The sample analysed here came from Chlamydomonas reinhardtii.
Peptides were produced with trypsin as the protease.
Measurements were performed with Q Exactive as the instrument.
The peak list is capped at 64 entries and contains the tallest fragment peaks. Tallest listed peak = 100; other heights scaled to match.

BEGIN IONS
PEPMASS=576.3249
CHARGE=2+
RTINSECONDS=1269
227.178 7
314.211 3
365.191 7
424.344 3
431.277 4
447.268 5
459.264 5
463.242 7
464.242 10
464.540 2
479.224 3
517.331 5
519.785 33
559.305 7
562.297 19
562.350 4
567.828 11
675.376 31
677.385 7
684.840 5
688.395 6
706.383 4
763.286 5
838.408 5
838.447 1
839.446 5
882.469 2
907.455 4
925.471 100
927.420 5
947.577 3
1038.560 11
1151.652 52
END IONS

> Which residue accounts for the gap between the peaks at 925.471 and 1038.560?
Between the peaks lies a gap of 113.089, matching leucine or isoleucine (L/I), for which the residue mass is 113.084.

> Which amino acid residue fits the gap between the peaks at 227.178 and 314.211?
Observed 87.033, residue mass 87.032, matched to serine (S).

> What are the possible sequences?
ILSYIDSGKR [0.99]

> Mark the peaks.
227.178,b2
314.211,b3
447.268,y4
459.264,b4-H2O
463.242,y8(2+)
519.785,y9(2+)
562.297,y5
675.376,y6
838.447,y7
907.455,y8-H2O
925.471,y8
1038.560,y9
1151.652,precursor

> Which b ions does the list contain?
b2 and b3.

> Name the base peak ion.
The signal at m/z 925.471 corresponds to y8, namely the last 8 residues (SYIDSGKR), charge 1+.

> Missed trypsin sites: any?
missed=1; after K9.

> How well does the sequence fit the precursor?
The m/z should be 576.3246 in theory, so the error is +0.5 ppm.